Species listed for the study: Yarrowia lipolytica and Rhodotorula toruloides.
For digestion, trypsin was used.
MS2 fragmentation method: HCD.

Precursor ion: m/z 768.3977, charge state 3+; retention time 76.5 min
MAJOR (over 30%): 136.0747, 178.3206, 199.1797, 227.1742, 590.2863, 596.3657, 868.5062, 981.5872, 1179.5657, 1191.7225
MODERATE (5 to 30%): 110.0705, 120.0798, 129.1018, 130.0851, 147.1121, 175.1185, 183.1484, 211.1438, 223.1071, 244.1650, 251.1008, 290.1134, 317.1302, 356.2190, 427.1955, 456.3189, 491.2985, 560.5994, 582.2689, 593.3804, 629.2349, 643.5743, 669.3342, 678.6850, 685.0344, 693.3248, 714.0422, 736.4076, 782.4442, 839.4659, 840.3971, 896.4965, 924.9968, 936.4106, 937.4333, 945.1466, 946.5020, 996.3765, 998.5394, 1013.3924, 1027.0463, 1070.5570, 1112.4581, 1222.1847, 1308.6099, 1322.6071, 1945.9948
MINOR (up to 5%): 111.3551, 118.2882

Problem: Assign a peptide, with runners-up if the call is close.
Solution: YSGFGNNSEGVPLLFQHPIVK (prob. 0.99)

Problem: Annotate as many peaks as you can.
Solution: y1 +K = 147.11, y4 +PIV = 456.32, y5 +H = 593.38, y7 +FQ = 868.51, y8 +L = 981.59, y8 2+ = 491.30, y10 +PL = 1191.72, y10 2+ = 596.37, y14 2+ = 782.44, y15 2+ +N = 839.47, y16 2+ +N = 896.50, y17 2+ +G = 925.00, y18 2+ +F = 998.54, y19 2+ +G = 1027.05, y19 3+ = 685.03, y20 2+ +S = 1070.56, y20 3+ = 714.04, b2 +YS = 251.10, b10 = 1013.39, b11 +V = 1112.46, b13 +PL = 1322.61, y1-H2O = 129.10, y1-NH3 = 130.09, b3-H2O = 290.11, b10-NH3 = 996.38, a2 = 223.11, internal PL-CO = 183.15, internal LL-CO = 199.18, internal PL = 211.14, internal LL = 227.17, immonium H = 110.07, immonium F = 120.08, immonium Y = 136.07